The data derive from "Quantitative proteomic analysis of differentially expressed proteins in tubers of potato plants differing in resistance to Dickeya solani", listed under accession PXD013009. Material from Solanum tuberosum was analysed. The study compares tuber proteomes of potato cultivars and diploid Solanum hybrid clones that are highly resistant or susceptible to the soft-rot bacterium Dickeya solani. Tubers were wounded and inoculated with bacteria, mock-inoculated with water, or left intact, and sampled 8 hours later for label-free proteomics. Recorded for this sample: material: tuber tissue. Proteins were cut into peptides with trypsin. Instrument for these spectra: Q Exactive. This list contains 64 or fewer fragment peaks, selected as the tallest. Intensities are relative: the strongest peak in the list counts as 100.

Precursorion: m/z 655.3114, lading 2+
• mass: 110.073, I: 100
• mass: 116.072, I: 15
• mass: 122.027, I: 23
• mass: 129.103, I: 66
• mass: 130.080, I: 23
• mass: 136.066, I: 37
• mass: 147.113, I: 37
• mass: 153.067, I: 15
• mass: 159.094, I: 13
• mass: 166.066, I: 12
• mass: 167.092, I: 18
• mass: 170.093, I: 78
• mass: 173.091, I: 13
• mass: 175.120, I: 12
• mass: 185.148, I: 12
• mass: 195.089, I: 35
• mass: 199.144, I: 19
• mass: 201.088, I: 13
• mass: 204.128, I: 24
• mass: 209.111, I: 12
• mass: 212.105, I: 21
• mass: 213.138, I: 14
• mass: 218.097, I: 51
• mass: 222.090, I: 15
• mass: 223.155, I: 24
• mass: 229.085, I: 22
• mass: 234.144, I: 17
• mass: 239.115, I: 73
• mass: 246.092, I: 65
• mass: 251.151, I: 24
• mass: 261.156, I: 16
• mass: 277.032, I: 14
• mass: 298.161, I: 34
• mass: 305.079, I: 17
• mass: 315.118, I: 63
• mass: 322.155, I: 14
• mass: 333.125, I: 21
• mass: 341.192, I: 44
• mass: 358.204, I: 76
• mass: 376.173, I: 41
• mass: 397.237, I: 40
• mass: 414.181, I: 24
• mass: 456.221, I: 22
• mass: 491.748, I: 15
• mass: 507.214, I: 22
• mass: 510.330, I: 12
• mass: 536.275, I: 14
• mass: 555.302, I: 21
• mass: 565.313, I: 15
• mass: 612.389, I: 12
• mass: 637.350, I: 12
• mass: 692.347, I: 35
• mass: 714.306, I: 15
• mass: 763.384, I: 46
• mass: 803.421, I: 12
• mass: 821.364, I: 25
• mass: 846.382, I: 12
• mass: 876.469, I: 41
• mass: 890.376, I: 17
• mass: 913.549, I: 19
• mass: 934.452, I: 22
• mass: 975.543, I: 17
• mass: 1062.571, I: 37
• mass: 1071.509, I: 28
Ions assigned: immonium H (110.073); b2 (239.115); y1-H2O (129.103); b3 (376.173); y1 (147.113); y9 (1071.509); y7 (821.364); y8 (934.452); y2 (261.156); b7 (803.421)
Top candidate: THHISNIC[Methylthio]PNK
Assignment confidence: almost certain, 99%
Elemental formula: C54H88N18O16S2; Calculated monoisotopic mass: 1308.6067 Da; Precursor error: +1.2 ppm; Share of listed intensity explained: 24%; Backbone bonds with an ion: 6 of 10; Species: Solanum tuberosum; Residues the ladder does not order: T1-H2, S5-I7, C8-P9